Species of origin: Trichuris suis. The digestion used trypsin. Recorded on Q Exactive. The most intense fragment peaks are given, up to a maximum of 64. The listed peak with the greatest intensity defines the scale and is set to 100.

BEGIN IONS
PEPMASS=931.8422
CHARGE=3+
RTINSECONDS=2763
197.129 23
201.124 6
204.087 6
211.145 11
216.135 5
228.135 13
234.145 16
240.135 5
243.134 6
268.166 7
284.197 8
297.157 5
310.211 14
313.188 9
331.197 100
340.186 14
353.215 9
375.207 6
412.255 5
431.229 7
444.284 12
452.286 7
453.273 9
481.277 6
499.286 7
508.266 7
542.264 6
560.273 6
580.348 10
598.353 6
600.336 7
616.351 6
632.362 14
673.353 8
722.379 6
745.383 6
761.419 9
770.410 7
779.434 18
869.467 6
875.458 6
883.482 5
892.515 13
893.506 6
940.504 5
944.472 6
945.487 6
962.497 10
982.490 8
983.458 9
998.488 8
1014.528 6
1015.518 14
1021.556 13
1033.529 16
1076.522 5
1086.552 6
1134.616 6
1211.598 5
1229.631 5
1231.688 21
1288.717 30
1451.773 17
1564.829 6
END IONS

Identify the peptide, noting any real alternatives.
AIVQSVYNSAPVLYGPLELFSTIPSK - 99%

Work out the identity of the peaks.
197.13 → PV internal
211.15 → PL internal
216.14 → y2-H2O
228.14 → VQ internal
234.15 → y2
243.13 → LE internal
268.17 → APV internal
284.20 → b3
310.21 → PVL internal
313.19 → y3-H2O
331.20 → y3
340.19 → PLE internal
412.26 → b4
431.23 → LYGP internal
444.28 → y4
453.27 → PLEL internal
481.28 → b5-H2O
499.29 → b5
580.35 → b6-H2O
598.35 → b6
600.34 → PLELF internal
616.35 → y11++
632.36 → y6
761.42 → b7
779.43 → y7
875.46 → b8
892.52 → y8
944.47 → b9-H2O
962.50 → b9
1015.52 → b10-H2O
1021.56 → y9
1033.53 → b10
1231.69 → y11
1288.72 → y12
1451.77 → y13

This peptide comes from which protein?
Mannosyl-oligosaccharide glucosidase (M513_11612, A0A085LRC2), residues 474 to 499; the same sequence is also encoded elsewhere (other genes: 1).

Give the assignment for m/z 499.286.
Peak m/z 499.286 -> b5: the first 5 residues (AIVQS), charge 1+.

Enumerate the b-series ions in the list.
b3, b4, b5, b6, b7, b8, b9 and b10.